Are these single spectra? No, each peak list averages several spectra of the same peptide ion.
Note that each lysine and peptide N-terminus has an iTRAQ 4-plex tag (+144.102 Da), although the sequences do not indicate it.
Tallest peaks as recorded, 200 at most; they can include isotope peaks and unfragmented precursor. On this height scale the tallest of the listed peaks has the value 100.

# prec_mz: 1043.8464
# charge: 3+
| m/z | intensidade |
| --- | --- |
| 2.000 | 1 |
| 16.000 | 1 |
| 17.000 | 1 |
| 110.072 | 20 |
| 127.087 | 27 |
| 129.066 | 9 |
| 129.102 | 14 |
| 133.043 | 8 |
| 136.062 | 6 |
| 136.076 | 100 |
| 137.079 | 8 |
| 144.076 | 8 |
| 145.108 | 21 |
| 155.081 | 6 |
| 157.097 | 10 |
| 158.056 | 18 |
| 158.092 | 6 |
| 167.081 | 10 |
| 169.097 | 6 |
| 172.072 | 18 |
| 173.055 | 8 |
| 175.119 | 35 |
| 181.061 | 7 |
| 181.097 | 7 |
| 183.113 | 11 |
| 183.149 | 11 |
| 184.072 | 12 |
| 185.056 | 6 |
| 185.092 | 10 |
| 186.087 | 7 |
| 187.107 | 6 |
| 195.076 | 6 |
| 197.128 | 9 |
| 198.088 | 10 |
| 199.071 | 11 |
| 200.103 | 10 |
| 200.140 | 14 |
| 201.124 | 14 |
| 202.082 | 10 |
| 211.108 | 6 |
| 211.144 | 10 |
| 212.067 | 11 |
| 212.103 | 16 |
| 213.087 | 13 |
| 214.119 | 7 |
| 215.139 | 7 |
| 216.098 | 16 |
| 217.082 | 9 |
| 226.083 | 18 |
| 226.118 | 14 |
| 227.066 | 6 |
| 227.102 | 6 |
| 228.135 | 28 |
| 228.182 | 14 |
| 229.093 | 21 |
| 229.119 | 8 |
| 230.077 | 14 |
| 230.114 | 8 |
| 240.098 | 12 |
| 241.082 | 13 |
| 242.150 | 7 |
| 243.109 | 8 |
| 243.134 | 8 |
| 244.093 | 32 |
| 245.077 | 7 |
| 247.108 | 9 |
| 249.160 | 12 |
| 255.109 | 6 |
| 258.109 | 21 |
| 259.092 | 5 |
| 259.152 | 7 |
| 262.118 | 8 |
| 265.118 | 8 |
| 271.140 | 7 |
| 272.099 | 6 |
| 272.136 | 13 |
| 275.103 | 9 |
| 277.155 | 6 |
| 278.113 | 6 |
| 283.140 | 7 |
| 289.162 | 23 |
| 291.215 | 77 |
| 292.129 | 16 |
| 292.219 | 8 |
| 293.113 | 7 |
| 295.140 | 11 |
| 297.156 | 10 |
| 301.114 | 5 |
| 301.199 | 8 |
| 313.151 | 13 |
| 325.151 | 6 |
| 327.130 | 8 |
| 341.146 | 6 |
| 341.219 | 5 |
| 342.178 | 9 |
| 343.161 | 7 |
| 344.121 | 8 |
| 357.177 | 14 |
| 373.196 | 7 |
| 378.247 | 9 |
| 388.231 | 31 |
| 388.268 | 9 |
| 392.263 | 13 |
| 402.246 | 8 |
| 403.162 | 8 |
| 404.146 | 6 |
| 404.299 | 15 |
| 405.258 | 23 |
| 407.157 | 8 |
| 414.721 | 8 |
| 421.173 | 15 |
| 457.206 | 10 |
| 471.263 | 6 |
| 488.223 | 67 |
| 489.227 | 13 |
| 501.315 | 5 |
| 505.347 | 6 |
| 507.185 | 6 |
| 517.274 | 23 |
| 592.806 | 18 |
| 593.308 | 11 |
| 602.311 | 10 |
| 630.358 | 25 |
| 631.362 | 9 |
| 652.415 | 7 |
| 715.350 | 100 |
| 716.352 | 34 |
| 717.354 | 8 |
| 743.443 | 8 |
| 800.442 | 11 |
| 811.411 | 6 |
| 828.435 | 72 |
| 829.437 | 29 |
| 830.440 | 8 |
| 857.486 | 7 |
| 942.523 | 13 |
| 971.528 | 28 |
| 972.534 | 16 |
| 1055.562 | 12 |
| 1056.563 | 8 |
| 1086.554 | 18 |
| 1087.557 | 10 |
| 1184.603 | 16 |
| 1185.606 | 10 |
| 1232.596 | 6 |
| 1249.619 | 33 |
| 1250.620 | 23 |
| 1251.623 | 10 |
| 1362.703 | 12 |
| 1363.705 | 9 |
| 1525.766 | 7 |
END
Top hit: NNDINILNEYQEYIYDNNILEVNR (99%)
Mods: only the fixed ones; Elemental formula: C134[13C]3H209N36[15N]O47; Theoretical neutral mass: 3128.5173 Da; Explained intensity: 47%
Ions assigned: 175.119 y1, 289.162 y2, 388.231 y3, 517.274 y4, 630.358 y5, 743.443 y6, 857.486 y7, 971.528 y8, 1086.554 y9, 1249.619 y10, 1362.703 y11, 1525.766 y12, 259.152 b1, 373.196 b2, 488.223 b3, 715.350 b5, 828.435 b6, 1055.562 b8, 1184.603 b9, 158.092 y1-NH3, 272.136 y2-NH3, 1232.596 y10-NH3, 811.411 b6-NH3, 800.442 a6, 341.219 internal INI, 342.178 internal NNI, 343.161 internal NDI, 344.121 internal DNN, 357.177 internal LNE, 403.162 internal EYQ-H2O, 407.157 internal NEY, 421.173 internal EYQ, 457.206 internal NDIN, 507.185 internal YDNN, 136.076 immonium Y, 145.108 intact tag, 137.079 immonium Y isotope, 489.227 b3 isotope, 631.362 y5 isotope, 716.352 b5 isotope, 717.354 b5 2nd isotope, 829.437 b6 isotope, 830.440 b6 2nd isotope, 972.534 y8 isotope, 1056.563 b8 isotope, 1087.557 y9 isotope, 1185.606 b9 isotope, 1250.620 y10 isotope, 1251.623 y10 2nd isotope, 1363.705 y11 isotope

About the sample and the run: The sample under study is from Plasmodium falciparum. Frag. method: HCD.